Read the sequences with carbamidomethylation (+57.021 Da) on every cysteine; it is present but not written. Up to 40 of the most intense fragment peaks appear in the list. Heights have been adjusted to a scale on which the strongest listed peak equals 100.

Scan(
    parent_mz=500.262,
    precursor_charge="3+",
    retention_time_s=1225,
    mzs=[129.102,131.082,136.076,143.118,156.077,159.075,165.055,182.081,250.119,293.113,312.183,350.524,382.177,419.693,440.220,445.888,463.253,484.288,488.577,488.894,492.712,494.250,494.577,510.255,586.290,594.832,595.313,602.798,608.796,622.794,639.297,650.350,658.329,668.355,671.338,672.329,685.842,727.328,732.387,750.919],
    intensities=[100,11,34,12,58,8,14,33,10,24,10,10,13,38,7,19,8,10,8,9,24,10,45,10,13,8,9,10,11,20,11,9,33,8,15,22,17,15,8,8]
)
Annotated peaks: 182.081 is y1; 510.255 is y4; 639.297 is y5; 685.842 is y13 2+; 732.387 is b8; 594.832 is b12 2+; 293.113 is y2-H2O; 650.350 is b13-H2O 2+; 136.076 is imm. Y
Proposed peptide: KGLGTSTSKEAKEY - fairly high, 90%
Molecular formula: C64H107N17O24
Monoisotopic mass: 1497.7675 Da
Matched intensity: 21%
Cleavages seen: 6 of 13
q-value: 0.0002
Organism: Homo sapiens
Stretches of unproven order: G2-S8, A11-K12

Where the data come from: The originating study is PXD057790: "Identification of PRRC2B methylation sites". The sample was sourced from Homo sapiens. Conditions of this sample: strain: HEK 293T; extract: chymotrypsin digest. For digestion, chymotrypsin was used. Fragmentation: HCD; instrument: Q Exactive.